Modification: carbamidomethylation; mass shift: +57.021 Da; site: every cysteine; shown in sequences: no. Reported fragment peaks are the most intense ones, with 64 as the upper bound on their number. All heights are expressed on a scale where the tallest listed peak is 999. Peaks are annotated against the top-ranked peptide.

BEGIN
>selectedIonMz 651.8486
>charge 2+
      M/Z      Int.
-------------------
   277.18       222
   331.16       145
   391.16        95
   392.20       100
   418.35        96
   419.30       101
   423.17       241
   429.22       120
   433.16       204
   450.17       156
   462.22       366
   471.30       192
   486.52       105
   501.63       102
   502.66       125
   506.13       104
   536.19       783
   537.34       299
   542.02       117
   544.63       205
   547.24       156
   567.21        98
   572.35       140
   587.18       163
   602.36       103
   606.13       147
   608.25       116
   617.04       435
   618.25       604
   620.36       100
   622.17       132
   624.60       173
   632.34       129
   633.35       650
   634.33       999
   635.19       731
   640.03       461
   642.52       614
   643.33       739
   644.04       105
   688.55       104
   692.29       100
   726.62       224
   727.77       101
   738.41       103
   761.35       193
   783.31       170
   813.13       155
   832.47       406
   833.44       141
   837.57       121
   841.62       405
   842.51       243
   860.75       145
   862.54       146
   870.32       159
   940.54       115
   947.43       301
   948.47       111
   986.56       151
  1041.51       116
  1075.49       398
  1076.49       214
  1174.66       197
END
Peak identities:
462.22 y4
761.35 y7 +IAD
832.47 y8 +A
947.43 y9 +D
1075.49 y10 +Q
1174.66 y11 +V
471.30 b4
726.62 b7 +AIA
841.62 b8 +D
940.54 b9 +V
1041.51 b10 +T
643.33 parent-H2O(2+)
727.77 b7 M+1
833.44 y8 M+1
842.51 b8 M+1
948.47 y9 M+1
1076.49 y10 M+1
Call: KVQDAIADVTDK
Confidence: secure, 99%
Molecular formula: C55H95N15O21 | Intensity explained: 29% | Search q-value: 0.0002 | Protein match: Omega-hydroxypalmitate O-feruloyl transferase (KP509_05G085100, A0A8T2V0D2) | Protein positions: 340-351 | Precursor neutral mass: 1301.683 Da

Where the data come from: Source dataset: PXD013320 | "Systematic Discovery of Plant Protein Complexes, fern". Source organism: Ceratopteris richardii. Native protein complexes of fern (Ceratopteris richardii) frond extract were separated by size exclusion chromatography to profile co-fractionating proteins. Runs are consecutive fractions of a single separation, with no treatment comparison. Sample conditions: run type: fraction series; material: frond extract; extract: native extract, size exclusion chromatography. Digest: trypsin. MS used: Orbitrap Fusion. Low-resolution MS/MS; allow 0.5 m/z on fragment masses.